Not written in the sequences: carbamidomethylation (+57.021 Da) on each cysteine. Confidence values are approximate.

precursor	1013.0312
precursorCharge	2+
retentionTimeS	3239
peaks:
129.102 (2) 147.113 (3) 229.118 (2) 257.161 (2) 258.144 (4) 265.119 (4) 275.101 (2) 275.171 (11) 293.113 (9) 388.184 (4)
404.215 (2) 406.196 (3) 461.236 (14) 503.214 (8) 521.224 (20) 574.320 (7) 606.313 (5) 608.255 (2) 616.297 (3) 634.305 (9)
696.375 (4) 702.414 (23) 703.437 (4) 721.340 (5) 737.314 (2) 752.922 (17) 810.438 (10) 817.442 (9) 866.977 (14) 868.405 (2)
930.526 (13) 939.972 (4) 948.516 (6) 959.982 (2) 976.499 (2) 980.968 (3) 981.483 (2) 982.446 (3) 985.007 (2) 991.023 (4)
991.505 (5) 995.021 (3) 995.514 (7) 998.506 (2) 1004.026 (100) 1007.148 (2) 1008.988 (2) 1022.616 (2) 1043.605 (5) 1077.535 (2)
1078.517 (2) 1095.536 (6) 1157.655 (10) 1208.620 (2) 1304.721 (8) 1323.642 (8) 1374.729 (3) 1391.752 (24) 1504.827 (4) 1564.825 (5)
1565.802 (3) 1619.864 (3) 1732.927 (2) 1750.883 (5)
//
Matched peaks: y1 +K (147.11), y2 +Q (275.17), y3 +E (404.22), y4 +G (461.24), y5 +L (574.32), y6 +K (702.41), y7 +D (817.44), y8 +L (930.53), y9 +I (1043.61), y10 +N (1157.66), y11 +F (1304.72), y12 +S (1391.75), y12 2+ (696.38), y13 +I (1504.83), y13 2+ (752.92), y14 +D (1619.86), y14 2+ (810.44), y15 2+ +L (866.98), y16 2+ +Y (948.52), b2 +EY (293.11), b3 +L (406.20), b4 +D (521.22), b5 +I (634.31), b6 +S (721.34), b7 +F (868.41), b8 +N (982.45), b9 +I (1095.54), b10 +L (1208.62), b11 +D (1323.64), b13 +KL (1564.83), b15 +GE (1750.88), b16 2+ +Q (939.97), y1-H2O (129.10), y2-H2O (257.16), y2-NH3 (258.14), y12-NH3 (1374.73), b2-H2O (275.10), b3-H2O (388.18), b4-H2O (503.21), b5-H2O (616.30), b9-H2O (1077.54), b9-NH3 (1078.52), a2 (265.12), a5 (606.31), precursor-H2O 2+ (1004.03), int LD (229.12)
Proposed peptide: EYLDISFNILDKLGEQK [confident, 99%]
Chemical formula: C92H145N21O30 | Calculated mass: 2024.0466 Da | Precursor mass error: +0.6 ppm

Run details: Experimental condition: run type: standard. MS/MS fragmentation: HCD. These are synthetic peptides, not a digest.